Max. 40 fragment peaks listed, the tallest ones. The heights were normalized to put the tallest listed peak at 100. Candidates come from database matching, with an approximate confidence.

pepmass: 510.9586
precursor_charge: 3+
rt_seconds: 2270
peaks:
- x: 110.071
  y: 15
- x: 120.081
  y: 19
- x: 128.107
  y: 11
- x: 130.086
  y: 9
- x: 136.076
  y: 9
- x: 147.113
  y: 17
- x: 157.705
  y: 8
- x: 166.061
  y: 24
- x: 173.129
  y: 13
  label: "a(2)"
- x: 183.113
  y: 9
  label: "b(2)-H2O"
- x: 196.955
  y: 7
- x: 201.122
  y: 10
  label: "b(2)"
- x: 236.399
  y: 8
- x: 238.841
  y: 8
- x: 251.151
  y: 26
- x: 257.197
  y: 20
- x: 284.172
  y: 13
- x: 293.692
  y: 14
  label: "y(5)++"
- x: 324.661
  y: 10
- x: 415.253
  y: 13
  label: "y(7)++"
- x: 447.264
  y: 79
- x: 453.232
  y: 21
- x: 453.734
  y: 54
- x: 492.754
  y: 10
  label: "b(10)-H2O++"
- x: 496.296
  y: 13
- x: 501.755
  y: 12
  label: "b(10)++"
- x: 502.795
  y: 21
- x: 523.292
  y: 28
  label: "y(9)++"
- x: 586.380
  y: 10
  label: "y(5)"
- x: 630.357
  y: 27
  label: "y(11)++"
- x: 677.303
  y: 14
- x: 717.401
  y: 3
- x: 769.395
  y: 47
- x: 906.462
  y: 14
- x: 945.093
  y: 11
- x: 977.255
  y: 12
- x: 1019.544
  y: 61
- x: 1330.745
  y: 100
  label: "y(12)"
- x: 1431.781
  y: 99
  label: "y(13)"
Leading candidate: VTATITDKDGRVVR (confident)
PTMs: none; Precursor mass error: +0.9 ppm; Bond coverage: 7 of 13; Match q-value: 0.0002; Order not shown by the fragments: T4-I5, T6-D7, K8-D9, R11-R14

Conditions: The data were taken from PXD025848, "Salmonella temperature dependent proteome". Sampled organism(s): Salmonella enterica subsp. enterica serovar Typhimurium str. 14028S. Late-log cells lysed in 9.3 M urea; DTT reduction, iodoacetamide alkylation, LysC/trypsin digestion; nano-LC on PepMap C18 (50 cm, 180 min gradient) with Q Exactive Plus, data-dependent MS/MS, label-free quantification. Recorded for this sample: strain: 14028s (NCTC 12023); genotype: wild type; material: whole cell lysate; treatment: growth temperature 20 °C; medium: LB medium. Digestion of the proteins employed trypsin.